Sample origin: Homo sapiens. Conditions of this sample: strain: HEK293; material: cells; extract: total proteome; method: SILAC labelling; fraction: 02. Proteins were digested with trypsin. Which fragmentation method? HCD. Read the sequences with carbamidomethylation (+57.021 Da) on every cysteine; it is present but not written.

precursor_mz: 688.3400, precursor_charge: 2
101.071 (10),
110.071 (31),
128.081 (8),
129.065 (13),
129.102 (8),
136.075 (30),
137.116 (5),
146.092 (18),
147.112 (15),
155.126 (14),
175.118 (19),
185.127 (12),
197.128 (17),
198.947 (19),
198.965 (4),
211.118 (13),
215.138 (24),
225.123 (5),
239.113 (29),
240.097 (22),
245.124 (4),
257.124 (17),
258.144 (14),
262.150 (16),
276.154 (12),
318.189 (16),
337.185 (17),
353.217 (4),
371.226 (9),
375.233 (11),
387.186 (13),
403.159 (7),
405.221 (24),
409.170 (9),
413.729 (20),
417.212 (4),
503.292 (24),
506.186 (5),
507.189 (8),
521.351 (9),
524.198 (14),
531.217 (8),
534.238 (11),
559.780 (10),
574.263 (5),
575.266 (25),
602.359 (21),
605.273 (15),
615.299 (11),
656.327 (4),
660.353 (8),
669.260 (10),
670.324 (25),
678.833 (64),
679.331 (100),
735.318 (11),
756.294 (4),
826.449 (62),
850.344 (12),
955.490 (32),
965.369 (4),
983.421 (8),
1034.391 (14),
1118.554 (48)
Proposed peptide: QQYEHSVQISR with an M+1 precursor [90%]
Elemental formula: C58H91N19O20; Theoretical neutral mass: 1373.6688 Da; Explained intensity: 57%; Cleavages seen: 8 of 10; Protein match: SEC14-like protein 2 (SEC14L2, O76054); Residues: 276-286
Peak labels: 175.118 y1; 262.150 y2; 375.233 y3; 503.292 y4; 602.359 y5; 826.449 y7; 413.729 y7²⁺; 955.490 y8; 1118.554 y9; 559.780 y9²⁺; 257.124 b2; 245.124 y2-NH3; 615.299 y10-NH3²⁺; 239.113 b2-H2O; 240.097 b2-NH3; 403.159 b3-NH3; 531.217 b4-H2O; 669.260 b5-NH3; 756.294 b6-NH3; 983.421 b8-NH3; 101.071 a1; 678.833 precursor-H2O²⁺; 679.331 precursor-NH3²⁺; 110.071 H immonium; 136.075 Y immonium